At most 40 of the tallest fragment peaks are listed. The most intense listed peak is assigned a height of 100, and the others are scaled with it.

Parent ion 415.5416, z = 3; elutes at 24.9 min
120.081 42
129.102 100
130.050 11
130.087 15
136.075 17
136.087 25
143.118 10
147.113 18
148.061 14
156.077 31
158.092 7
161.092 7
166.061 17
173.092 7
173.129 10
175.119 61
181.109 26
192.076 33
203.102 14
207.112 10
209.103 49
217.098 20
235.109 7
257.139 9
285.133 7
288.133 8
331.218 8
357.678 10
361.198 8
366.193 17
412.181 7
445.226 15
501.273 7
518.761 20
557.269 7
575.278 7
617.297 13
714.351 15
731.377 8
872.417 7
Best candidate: AHFSAPSSERR
Assignment confidence: 99%
Modified residues: none | Elemental formula: C52H81N19O17 | Calculated mass: 1243.6058 Da | Precursor error: -2.3 ppm | Explained intensity: 50% | Backbone bonds with an ion: 5 of 10 | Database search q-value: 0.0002 | Residues whose order the peaks leave open: A1-H2, S4-A5, P6-E9
Ion assignments: imm(F) (120.081), y1-NH3+ (158.092), y1+ (175.119), a2+ (181.109), internal FS-CO (207.112), b2+ (209.103), internal FS-H2O (217.098), internal FS (235.109), internal HF-CO (257.139), internal HF (285.133), y2+ (331.218), y6-NH3++ (357.678), y6++ (366.193), y8++ (445.226), y9++ (518.761), internal PSSER (557.269), y5-NH3+ (617.297), y6-NH3+ (714.351), y6+ (731.377), y8-NH3+ (872.417)

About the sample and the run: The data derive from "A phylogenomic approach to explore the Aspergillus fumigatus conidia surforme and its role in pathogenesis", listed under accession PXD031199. Trypsin shaving of 1e9 conidia for 5 min at 37 C, filtered, acidified, dried; nanoLC (C18, 90 min gradient) on Q Exactive HF, Top15 DDA, positive mode. Conditions of this sample: material: conidial surface peptides (trypsin shaving); medium: potato dextrose agar. Enzymatic digestion was performed using trypsin. Which instrument? Q Exactive HF.